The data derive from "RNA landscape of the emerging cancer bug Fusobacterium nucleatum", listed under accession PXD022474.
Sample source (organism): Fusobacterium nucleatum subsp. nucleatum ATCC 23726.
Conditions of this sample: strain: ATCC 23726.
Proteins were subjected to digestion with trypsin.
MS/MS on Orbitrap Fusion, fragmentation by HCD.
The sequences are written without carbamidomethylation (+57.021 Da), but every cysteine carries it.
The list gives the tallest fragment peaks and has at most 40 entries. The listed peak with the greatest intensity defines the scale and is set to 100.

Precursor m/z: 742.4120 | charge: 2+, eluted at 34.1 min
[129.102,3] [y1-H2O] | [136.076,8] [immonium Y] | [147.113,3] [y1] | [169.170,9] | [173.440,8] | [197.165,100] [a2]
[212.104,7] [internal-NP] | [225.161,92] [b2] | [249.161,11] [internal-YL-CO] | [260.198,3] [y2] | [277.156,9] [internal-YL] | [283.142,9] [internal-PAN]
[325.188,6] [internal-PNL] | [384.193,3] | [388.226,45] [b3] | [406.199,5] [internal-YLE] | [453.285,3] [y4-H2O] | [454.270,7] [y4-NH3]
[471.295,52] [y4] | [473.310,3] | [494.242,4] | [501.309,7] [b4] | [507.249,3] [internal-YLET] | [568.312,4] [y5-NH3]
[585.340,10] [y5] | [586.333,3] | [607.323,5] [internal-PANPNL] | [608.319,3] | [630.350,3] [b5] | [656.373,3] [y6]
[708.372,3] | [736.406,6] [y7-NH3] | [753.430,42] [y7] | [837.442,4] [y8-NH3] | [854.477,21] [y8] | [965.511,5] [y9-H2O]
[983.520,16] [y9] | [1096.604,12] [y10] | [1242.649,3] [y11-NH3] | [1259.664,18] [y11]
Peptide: [Delta:H(2)C(2)]-VVYLETPANPNLK [0.85]; else another sequence or form [0.15]
Share of listed intensity explained: 94%
Cleavages seen: 10 of 12
From protein: L-methionine gamma-lyase (FN1419, Q8RDT4)
Observed mass: 1482.809 Da